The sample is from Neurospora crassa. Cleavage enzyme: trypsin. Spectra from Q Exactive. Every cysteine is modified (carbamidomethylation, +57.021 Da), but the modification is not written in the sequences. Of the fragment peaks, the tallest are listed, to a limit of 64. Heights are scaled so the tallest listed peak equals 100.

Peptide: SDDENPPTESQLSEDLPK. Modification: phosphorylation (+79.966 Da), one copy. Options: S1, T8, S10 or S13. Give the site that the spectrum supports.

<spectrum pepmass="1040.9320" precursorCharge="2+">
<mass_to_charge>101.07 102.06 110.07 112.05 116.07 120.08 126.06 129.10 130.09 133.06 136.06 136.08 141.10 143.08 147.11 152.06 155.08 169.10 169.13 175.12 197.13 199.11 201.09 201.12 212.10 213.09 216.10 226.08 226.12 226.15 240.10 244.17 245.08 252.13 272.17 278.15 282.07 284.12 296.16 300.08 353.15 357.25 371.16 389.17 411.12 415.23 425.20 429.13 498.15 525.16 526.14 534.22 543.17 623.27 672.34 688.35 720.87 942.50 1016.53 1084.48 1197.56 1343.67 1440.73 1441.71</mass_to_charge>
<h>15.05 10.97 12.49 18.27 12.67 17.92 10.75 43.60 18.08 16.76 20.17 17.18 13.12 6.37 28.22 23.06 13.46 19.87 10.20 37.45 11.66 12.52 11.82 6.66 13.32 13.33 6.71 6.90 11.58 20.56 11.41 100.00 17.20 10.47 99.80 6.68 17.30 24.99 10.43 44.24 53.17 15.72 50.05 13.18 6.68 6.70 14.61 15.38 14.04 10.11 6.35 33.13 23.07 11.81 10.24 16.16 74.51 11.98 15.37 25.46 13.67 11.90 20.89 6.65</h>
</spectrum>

Judged by y13++ at 720.87, y12+ at 1343.67 and y13+ at 1440.73, the fit is to S1 and not to T8. The modification must be on S1, not on S10, to fit y13++ at 720.87, y9+ at 1016.53 and y13+ at 1440.73. For y6+ at 688.35, y13++ at 720.87 and y13+ at 1440.73, S1 gives a match and placement on S13 gives none. The modification sits at S1, so the peptide is S(+79.97)DDENPPTESQLSEDLPK.

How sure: 99%
Assigned peaks:
| m/z | ion |
|---|---|
| 147.11 | y1+ |
| 244.17 | y2+ |
| 357.25 | y3+ |
| 688.35 | y6+ |
| 1016.53 | y9+ |
| 1343.67 | y12+ |
| 672.34 | y12++ |
| 1440.73 | y13+ |
| 720.87 | y13++ |
| 129.10 | y1-H2O+ |
| 130.09 | y1-NH3+ |
| 226.15 | y2-H2O+ |
| 300.08 | b3-H3PO4+ |
| 429.13 | b4-H3PO4+ |
| 543.17 | b5-H3PO4+ |
| 278.15 | PPT-H2O internal |
| 296.16 | PPT internal |
| 425.20 | PPTE internal |
| 101.07 | imm Q |
| 102.06 | imm E |